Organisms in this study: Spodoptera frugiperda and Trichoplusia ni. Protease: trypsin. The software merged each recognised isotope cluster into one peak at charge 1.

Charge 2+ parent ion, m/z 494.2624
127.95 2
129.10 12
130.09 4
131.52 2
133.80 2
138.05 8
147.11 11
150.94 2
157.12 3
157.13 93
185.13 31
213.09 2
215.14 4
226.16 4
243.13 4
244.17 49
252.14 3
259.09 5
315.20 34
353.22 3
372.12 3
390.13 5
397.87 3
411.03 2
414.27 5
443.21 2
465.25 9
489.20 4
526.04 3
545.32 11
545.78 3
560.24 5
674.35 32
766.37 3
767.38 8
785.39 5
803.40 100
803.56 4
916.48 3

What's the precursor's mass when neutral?
With 1.00728 as the proton mass, (m/z − 1.00728) × 2 = 986.510 Da.

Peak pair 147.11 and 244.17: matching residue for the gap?
The distance between the peaks is 97.06, which fits the residue mass of proline (P), 97.05.

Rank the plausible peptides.
ALEEMVAPK
ID confidence: confident, 99%

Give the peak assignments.
y1 (147.11), y2 (244.17), y3 (315.20), y4 (414.27), y5 (545.32), y6 (674.35), y7 (803.40), y8 (916.48), b2 (185.13), y1-18 (129.10), y1-17 (130.09), y2-18 (226.16), y7-18 (785.39), a2 (157.13), internal LE-28 (215.14), internal LE (243.13), internal EE (259.09), internal EEM-18 (372.12), internal EEM (390.13), internal EEMV (489.20)

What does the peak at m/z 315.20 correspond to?
Ion: y3. m/z: 315.20. Corresponds to the last 3 residues (APK), charge 1+.

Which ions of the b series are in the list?
b2.